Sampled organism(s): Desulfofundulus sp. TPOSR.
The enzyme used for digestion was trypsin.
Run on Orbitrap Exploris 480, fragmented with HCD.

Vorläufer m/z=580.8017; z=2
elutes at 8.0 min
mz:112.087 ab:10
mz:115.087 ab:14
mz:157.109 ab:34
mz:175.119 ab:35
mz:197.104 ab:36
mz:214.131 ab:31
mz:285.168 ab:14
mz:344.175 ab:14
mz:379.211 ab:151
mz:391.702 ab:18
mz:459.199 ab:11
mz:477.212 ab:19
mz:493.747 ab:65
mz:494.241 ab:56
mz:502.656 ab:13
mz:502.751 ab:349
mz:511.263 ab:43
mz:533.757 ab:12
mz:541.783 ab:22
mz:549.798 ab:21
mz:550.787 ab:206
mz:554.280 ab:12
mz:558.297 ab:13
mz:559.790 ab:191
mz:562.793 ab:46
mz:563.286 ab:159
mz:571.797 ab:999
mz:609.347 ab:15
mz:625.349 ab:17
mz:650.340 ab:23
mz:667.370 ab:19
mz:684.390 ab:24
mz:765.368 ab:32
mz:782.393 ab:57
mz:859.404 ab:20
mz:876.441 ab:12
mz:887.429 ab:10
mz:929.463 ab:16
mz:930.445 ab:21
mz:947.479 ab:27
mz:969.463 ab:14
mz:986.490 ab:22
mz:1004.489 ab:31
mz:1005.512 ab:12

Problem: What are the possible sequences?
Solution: GRAPERDGFR - 99%

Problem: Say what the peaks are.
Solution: precursor-H2O++ = 571.797, y3 = 379.211, b9++ = 493.747, b7 = 782.393, y4 = 494.241, b5 = 511.263, b2-NH3 = 197.104, y1 = 175.119, y1-H2O = 157.109, b7-NH3 = 765.368, b2 = 214.131, y8 = 947.479, y5 = 650.340, b9 = 986.490, y8-NH3 = 930.445, y7-NH3 = 859.404, b6 = 667.370, y4-NH3 = 477.212, b7++ = 391.702, y8-H2O = 929.463, b3 = 285.168, b9-NH3 = 969.463, y7 = 876.441, imm R-NH3 = 112.087